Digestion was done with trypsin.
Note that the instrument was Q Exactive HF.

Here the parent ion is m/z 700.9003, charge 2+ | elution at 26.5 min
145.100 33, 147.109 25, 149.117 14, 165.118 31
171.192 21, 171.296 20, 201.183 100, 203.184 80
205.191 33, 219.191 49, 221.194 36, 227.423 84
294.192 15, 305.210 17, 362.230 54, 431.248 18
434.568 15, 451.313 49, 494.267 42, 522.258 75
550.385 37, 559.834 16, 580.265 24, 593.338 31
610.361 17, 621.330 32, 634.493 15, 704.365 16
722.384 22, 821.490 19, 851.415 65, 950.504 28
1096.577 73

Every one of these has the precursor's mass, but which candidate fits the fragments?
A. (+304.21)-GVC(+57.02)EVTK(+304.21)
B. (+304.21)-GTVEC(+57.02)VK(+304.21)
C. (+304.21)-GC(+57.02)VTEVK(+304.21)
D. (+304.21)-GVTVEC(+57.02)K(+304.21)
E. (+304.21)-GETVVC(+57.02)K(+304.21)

C: (+304.21)-GC(+57.02)VTEVK(+304.21). In terms of matched b and y ions, the counts are 4 for A, 5 for B, 8 for C, 3 for D and 3 for E.

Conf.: 99%
Marked peaks:
| m/z | ion |
|---|---|
| 451.31 | y1 |
| 550.39 | y2 |
| 362.23 | b1 |
| 522.26 | b2 |
| 621.33 | b3 |
| 722.38 | b4 |
| 851.42 | b5 |
| 950.50 | b6 |
| 704.37 | b4-H2O |
| 494.27 | a2 |
| 593.34 | a3 |
| 305.21 | cleaved tag |